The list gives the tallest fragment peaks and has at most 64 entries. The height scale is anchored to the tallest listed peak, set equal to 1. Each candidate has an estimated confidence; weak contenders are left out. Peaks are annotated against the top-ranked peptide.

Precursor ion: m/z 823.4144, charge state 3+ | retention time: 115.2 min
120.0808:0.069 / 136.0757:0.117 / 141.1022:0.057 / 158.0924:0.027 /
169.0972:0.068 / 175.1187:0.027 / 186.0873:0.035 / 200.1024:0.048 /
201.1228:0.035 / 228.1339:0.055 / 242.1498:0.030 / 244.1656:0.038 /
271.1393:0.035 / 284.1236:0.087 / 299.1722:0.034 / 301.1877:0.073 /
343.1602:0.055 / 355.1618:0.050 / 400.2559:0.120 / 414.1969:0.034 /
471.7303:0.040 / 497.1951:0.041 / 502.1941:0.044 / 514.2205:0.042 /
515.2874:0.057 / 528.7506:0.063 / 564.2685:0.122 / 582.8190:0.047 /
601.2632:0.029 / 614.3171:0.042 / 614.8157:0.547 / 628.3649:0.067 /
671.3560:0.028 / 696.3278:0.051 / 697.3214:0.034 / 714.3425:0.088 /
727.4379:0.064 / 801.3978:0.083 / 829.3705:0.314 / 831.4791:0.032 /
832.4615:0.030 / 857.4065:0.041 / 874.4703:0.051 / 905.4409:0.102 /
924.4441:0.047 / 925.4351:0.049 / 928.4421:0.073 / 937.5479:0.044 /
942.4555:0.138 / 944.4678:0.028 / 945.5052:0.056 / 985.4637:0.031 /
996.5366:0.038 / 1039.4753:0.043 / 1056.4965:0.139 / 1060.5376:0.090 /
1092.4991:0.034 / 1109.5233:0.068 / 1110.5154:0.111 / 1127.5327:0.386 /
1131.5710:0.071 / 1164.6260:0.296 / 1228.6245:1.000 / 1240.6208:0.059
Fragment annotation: 244.1656 y2 +PK | 301.1877 y3 +G | 400.2559 y4 +V | 515.2874 y5 +D | 628.3649 y6 +L | 727.4379 y7 +V | 874.4703 y8 +M[Oxidation] | 945.5052 y9 +A | 1060.5376 y10 +D | 1131.5710 y11 +A | 1228.6245 y12 +P | 614.8157 y12^2 | 671.3560 y13^2 +I | 200.1024 b3 +AGA | 271.1393 b4 +A | 514.2205 b6 +NE | 714.3425 b8 +TV | 829.3705 b9 +D | 942.4555 b10 +I | 1056.4965 b11 +N | 1127.5327 b12 +A | 1240.6208 b13 +I | 996.5366 y10-64 | 1164.6260 y12-64 | 582.8190 y12-64^2 | 497.1951 b6-17 | 696.3278 b8-18 | 697.3214 b8-17 | 924.4441 b10-18 | 925.4351 b10-17 | 1039.4753 b11-17 | 1109.5233 b12-18 | 1110.5154 b12-17 | 141.1022 internal PA-28 | 158.0924 internal AN-28 | 169.0972 internal PA | 186.0873 internal AN | 201.1228 internal TV | 228.1339 internal IN | 284.1236 internal PAD | 299.1722 internal INA | 343.1602 internal DIN | 355.1618 internal PADA | 414.1969 internal DINA | 502.1941 internal PADAM[Oxidation] | 601.2632 internal PADAM[Oxidation]V
Likeliest peptide: AGAANETVDINAIPADAM[Oxidation]VLDVGPK, firm
Mods: oxidation on M18
Error: -2.1 ppm
Share of listed intensity explained: 83%
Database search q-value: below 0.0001
Precursor neutral mass: 2467.221 Da

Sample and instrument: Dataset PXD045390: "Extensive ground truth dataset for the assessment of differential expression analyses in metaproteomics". The proteins had been digested by trypsin. Instrument: Orbitrap Exploris 480, HCD.